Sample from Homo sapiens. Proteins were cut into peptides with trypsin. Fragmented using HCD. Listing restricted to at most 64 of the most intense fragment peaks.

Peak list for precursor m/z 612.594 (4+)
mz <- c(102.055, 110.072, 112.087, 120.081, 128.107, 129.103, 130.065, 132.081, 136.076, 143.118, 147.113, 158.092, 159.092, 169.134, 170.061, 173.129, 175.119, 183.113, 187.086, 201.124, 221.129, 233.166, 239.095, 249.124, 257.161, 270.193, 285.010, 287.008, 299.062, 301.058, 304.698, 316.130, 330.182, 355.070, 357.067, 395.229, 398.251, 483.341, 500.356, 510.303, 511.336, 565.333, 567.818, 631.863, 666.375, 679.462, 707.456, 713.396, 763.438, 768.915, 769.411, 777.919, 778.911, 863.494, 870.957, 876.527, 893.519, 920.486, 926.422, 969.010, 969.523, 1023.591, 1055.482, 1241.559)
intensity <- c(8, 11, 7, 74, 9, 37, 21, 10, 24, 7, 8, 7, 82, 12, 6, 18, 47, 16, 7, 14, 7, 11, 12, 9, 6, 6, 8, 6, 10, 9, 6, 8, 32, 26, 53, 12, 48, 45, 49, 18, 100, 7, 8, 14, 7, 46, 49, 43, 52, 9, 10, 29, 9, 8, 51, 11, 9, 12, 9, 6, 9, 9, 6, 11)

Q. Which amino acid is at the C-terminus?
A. Arginine, written R.

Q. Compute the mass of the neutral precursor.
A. 2446.347 Da, calculated as (m/z − 1.00728) × 4.

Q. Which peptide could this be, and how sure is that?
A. RLQLPVWEYKDRFTDILVR (0.99)

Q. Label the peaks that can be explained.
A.
mz,ion
175.12,y1 +R
500.36,y4 +ILV
863.49,y7 +FTD
510.30,y8 2+ +R
567.82,y9 2+ +D
631.86,y10 2+ +K
713.40,y11 2+ +Y
777.92,y12 2+ +E
870.96,y13 2+ +W
920.49,y14 2+ +V
969.01,y15 2+ +P
270.19,b2 +RL
398.25,b3 +Q
511.34,b4 +L
304.70,b5 2+ +P
707.46,b6 +V
158.09,y1-NH3
257.16,y2-NH3
768.92,y12-H2O 2+
769.41,y12-NH3 2+
483.34,a4
679.46,a6
221.13,int(FT-CO)
249.12,int(FT)
316.13,int(WE)
102.06,immonium E
112.09,immonium R-NH3
120.08,immonium F
136.08,immonium Y
159.09,immonium W

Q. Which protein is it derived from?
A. ATP-dependent RNA helicase DHX15 (DHX15, O43143), residues 134 to 152.

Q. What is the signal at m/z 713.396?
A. What appears at m/z 713.396 is y11 2+, namely the last 11 residues (YKDRFTDILVR), charge 2+.

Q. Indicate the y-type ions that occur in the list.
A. y1, y4, y7, y8, y9, y10, y11, y12, y13, y14 and y15.

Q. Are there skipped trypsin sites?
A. 3 (after R1, K10 and R12).